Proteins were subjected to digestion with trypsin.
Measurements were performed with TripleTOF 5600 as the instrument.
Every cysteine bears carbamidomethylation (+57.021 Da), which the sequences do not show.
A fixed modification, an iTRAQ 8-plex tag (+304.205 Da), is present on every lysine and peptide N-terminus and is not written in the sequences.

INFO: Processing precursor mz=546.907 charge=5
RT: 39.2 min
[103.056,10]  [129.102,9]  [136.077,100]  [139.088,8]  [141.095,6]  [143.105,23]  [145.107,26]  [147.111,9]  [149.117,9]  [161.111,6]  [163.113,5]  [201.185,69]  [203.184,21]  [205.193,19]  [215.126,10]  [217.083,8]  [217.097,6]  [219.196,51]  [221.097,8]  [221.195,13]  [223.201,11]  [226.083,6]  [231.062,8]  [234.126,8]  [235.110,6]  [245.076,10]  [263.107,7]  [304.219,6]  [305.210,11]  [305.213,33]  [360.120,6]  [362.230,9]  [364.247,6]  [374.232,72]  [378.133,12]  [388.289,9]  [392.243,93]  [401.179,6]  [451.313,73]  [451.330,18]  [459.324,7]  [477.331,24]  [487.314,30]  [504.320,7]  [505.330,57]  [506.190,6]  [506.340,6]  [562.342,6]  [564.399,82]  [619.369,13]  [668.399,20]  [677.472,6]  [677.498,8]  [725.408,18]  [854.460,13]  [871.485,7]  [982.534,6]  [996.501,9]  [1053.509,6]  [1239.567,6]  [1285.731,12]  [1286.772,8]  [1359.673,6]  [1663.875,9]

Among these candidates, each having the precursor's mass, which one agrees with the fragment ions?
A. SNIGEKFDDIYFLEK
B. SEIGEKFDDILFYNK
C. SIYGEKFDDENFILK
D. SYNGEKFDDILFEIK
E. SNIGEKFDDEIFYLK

(C)

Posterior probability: 99%
Ions assigned: 451.313 y1 | 564.399 y2 | 677.498 y3 | 392.243 b1 | 505.330 b2 | 668.399 b3 | 725.408 b4 | 854.460 b5 | 1286.772 b6 | 1663.875 b9 | 487.314 b2-H2O | 364.247 a1 | 477.331 a2 | 217.083 int DE-CO | 231.062 int DD | 245.076 int DE | 378.133 int FDD | 506.190 int DENF | 619.369 int GEK | 136.077 imm. Y | 305.213 tag ion